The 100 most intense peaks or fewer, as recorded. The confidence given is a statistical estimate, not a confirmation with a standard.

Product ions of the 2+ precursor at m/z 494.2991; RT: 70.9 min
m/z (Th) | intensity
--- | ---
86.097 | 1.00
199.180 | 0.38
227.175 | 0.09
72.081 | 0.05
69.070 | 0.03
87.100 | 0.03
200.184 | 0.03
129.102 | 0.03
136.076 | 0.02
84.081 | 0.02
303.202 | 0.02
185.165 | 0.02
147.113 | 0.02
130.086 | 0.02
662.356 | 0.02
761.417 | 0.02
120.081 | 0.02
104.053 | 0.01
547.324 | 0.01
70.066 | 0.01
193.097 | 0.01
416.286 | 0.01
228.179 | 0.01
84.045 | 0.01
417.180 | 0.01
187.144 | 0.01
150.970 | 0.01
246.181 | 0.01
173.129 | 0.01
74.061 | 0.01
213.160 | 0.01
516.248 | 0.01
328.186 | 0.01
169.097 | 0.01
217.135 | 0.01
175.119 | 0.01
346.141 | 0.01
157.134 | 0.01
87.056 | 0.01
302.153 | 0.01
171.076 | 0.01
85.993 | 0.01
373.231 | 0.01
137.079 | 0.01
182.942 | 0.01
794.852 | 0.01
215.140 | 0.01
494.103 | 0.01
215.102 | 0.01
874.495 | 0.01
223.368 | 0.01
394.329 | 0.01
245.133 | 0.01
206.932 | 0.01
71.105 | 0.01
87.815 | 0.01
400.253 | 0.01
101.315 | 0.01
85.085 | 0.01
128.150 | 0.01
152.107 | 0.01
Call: ILVDMIGVK - near certain
Monoisotopic mass: 986.5834 Da
Mass error: +0.2 ppm
Explained intensity: 91%
From protein: 3-hexulose-6-phosphate synthase (hxlA, A0A0B6A5I4)
Position in protein: 106-114
Annotation: y1 = 147.113; y2 = 246.181; y3 = 303.202; y4 = 416.286; y5 = 547.324; y6 = 662.356; y7 = 761.417; y8 = 874.495; b2 = 227.175; y1-18 = 129.102; y1-17 = 130.086; a2 = 199.180; internal-LV-28 = 185.165; internal-LV = 213.160; internal-VD = 215.102; internal-MI-28 = 217.135; internal-MI = 245.133; internal-MIG = 302.153; internal-LVD = 328.186; internal-VDM = 346.141; internal-DMIG = 417.180; Imm-V = 72.081; Imm-K-17 = 84.081; Imm-L/I = 86.097; Imm-M = 104.053; Imm-K-17 iso1 = 85.085; Imm-L/I iso1 = 87.100; a2 iso1 = 200.184; b2 iso1 = 228.179

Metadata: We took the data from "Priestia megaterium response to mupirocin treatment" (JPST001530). The sample material stems from Priestia megaterium NBRC 15308 = ATCC 14581. The sample: strain: NBRC 15308 (ATCC 14581). Protease: trypsin. Spectrometer: Q Exactive.